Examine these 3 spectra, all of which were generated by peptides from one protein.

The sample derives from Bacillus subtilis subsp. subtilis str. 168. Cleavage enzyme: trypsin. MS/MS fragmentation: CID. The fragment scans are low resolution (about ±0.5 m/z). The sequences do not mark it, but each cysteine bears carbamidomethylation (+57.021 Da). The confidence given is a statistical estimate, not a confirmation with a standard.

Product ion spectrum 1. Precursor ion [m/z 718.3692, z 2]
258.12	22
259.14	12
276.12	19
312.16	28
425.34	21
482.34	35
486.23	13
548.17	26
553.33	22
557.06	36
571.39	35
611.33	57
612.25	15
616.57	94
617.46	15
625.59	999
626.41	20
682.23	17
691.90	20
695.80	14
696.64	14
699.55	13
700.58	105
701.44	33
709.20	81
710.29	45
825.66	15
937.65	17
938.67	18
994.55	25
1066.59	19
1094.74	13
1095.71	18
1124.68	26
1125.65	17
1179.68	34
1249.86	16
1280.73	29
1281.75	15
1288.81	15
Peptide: GEPGTGNIVEAVRH
Match confidence: 0.99
Competing matches: n/a
Explained peaks: 312.16 (y2), 482.34 (y4), 611.33 (y5), 994.55 (y9), 625.59 (y12²⁺), 1124.68 (b12), 1280.73 (b13), 616.57 (y12-H2O²⁺), 612.25 (y5 M+1), 1125.65 (b12 M+1), 1281.75 (b13 M+1)

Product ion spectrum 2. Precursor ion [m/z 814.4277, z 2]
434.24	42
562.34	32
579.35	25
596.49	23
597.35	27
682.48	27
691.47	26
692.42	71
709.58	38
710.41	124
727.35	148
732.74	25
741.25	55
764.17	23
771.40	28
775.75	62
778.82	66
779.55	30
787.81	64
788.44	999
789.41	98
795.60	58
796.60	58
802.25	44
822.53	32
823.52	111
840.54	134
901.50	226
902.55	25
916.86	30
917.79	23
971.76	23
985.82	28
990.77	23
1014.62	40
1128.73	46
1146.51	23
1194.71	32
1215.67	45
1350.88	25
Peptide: GIEISNLLPEQRMQ
Match confidence: 0.99
Competing matches: n/a
Explained peaks: 434.24 (y3), 562.34 (y4), 691.47 (y5), 788.44 (y6), 901.50 (y7), 1014.62 (y8), 1128.73 (y9), 1215.67 (y10), 727.35 (b7), 840.54 (b8), 1194.71 (b11), 1350.88 (b12), 771.40 (y6-NH3), 596.49 (b6-H2O), 597.35 (b6-NH3), 709.58 (b7-H2O), 710.41 (b7-NH3), 822.53 (b8-H2O), 823.52 (b8-NH3), 789.41 (y6 M+1), 902.55 (y7 M+1)

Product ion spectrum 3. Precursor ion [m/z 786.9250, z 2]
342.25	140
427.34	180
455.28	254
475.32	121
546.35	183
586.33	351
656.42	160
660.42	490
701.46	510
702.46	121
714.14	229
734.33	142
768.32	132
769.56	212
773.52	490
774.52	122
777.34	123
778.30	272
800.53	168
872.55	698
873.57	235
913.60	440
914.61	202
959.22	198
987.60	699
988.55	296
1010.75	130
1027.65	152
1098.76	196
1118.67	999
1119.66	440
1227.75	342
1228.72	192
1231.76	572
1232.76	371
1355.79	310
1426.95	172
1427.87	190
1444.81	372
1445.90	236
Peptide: KGGVIMDVINAEQAK
Match confidence: 0.99
Competing matches: n/a
Explained peaks: 475.32 (y4), 546.35 (y5), 660.42 (y6), 773.52 (y7), 872.55 (y8), 987.60 (y9), 1118.67 (y10), 1231.76 (y11), 1444.81 (y14), 342.25 (b4), 455.28 (b5), 586.33 (b6), 701.46 (b7), 800.53 (b8), 913.60 (b9), 1027.65 (b10), 1098.76 (b11), 1227.75 (b12), 1355.79 (b13), 1426.95 (b14), 1427.87 (y14-NH3), 427.34 (a5), 714.14 (b14²⁺ or y14-H2O²⁺), 778.30 (parent-H2O²⁺), 702.46 (b7 M+1), 774.52 (y7 M+1), 873.57 (y8 M+1), 914.61 (b9 M+1), 988.55 (y9 M+1), 1119.66 (y10 M+1), 1228.72 (b12 M+1), 1232.76 (y11 M+1), 1445.90 (y14 M+1)

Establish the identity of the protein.
Pyridoxal 5'-phosphate synthase subunit PdxS (pdxS, P37527).

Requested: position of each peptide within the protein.
KGGVIMDVINAEQAK (18-32), GEPGTGNIVEAVRH (150-163), GIEISNLLPEQRMQ (277-290).

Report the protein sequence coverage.
43 of 294 residues, which is 15%.